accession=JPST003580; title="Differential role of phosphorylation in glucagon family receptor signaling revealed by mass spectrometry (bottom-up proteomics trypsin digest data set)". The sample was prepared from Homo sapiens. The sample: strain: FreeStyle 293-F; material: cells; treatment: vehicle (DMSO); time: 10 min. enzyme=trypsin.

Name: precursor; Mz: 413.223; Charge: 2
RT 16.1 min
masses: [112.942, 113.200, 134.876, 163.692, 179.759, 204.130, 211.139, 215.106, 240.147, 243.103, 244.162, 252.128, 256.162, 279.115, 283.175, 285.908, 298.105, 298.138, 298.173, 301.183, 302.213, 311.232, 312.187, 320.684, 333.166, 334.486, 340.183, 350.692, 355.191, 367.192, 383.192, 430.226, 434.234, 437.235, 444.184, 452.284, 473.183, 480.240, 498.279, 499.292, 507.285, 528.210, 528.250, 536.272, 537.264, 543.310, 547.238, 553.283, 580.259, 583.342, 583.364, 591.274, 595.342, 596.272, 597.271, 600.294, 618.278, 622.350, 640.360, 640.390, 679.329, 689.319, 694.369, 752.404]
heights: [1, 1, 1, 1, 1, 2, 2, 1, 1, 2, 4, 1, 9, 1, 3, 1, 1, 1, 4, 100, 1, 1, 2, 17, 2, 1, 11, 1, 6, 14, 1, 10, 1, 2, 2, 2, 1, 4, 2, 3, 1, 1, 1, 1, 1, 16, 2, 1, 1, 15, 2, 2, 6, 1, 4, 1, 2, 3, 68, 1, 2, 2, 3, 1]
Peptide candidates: {"GQPLEPK(cam)": "65%"}
Measured neutral mass: 824.431 Da
Peak labels: 204.130 (y1), 283.175 (y2-H2O), 301.183 (y2), 320.684 (y5++), 340.183 (internal PLE), 430.226 (y3), 437.235 (internal PLEP), 543.310 (y4), 622.350 (y5-H2O), 640.360 (y5)